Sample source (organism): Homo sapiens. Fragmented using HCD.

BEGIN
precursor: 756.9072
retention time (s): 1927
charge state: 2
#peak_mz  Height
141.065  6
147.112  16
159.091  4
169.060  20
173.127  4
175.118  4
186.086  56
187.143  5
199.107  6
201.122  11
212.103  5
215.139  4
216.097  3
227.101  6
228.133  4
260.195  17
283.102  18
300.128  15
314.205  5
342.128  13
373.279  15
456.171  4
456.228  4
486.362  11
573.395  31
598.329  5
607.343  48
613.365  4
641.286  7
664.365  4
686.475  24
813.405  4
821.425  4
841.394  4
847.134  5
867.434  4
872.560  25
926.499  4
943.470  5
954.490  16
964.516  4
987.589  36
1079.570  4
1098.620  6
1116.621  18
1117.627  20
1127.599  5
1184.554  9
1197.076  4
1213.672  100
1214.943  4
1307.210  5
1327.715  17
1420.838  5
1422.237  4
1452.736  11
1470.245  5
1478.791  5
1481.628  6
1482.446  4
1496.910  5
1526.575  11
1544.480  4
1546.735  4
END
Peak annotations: {"147.11": "y1", "260.20": "y2", "373.28": "y3", "486.36": "y4", "573.40": "y5", "686.48": "y6", "872.56": "y7", "987.59": "y8", "1116.62": "y9", "1213.67": "y10", "607.34": "y10++", "1327.72": "y11", "664.37": "y11++", "186.09": "b2", "300.13": "b3", "1098.62": "y9-H2O", "598.33": "y10-H2O++", "169.06": "b2-NH3", "283.10": "b3-NH3", "173.13": "int. LS-CO", "199.11": "int. PE-CO", "201.12": "int. LS", "212.10": "int. NP", "227.10": "int. PE", "314.21": "int. LSL", "342.13": "int. PED", "456.17": "int. NPED", "641.29": "int. PEDWL", "159.09": "immonium W", "1117.63": "y9 isotope"}
Likeliest peptide: ANNPEDWLSLLLK (prob. 99%)
PTMs: none
Calculated mass: 1511.7984 Da
Backbone bonds with an ion: 11 of 12
Species: Homo sapiens
Order not fixed by the main ion series: A1-N2